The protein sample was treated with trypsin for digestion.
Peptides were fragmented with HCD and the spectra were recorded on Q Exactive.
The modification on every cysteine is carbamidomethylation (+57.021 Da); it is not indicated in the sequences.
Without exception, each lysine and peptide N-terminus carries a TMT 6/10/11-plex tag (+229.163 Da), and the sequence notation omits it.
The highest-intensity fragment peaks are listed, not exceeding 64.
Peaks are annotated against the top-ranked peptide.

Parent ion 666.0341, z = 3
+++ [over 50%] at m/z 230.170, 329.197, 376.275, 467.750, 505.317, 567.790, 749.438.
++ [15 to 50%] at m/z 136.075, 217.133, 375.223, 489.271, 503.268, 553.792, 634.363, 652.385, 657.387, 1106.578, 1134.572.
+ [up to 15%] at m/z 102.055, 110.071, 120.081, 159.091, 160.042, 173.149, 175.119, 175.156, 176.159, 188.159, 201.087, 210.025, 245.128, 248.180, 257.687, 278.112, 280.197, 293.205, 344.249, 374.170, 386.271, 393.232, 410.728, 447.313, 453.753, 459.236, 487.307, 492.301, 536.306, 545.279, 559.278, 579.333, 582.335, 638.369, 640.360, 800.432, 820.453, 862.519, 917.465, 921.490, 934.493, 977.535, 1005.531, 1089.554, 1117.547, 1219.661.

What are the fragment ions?
749.438 [y4]; 567.790 [b8^2+]; 230.170 [whole tag]; 329.197 [b4^2+]; 467.750 [b6^2+]; 376.275 [y1]; 505.317 [y2]; 652.385 [y3]; 1134.572 [b8]; 503.268 [b7^2+]; 217.133 [PF-CO internal]; 657.387 [b4]; 1106.578 [a8]; 136.075 [imm. Y]; 375.223 [y4^2+]; 102.055 [imm. E]; 245.128 [PF internal]; 640.360 [b4-NH3]; 120.081 [imm. F]; 934.493 [b6]; 977.535 [a7]; 1005.531 [b7]; 1117.547 [b8-NH3]; 917.465 [b6-NH3]; 487.307 [y2-H2O]; 410.728 [b5^2+]; 559.278 [b8-NH3^2+]; 459.236 [b6-NH3^2+]; 862.519 [y5]; 386.271 [b1]; 201.087 [AE internal]; 374.170 [PFE internal]; 820.453 [b5]; 278.112 [YN internal]

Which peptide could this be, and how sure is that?
RGVDYNAEIPFEK, 0.99

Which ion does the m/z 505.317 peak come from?
The peak at m/z 505.317 is assigned to y2, which represents the last 2 residues (EK), charge 1+.

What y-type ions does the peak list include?
y1, y2, y3, y4 and y5.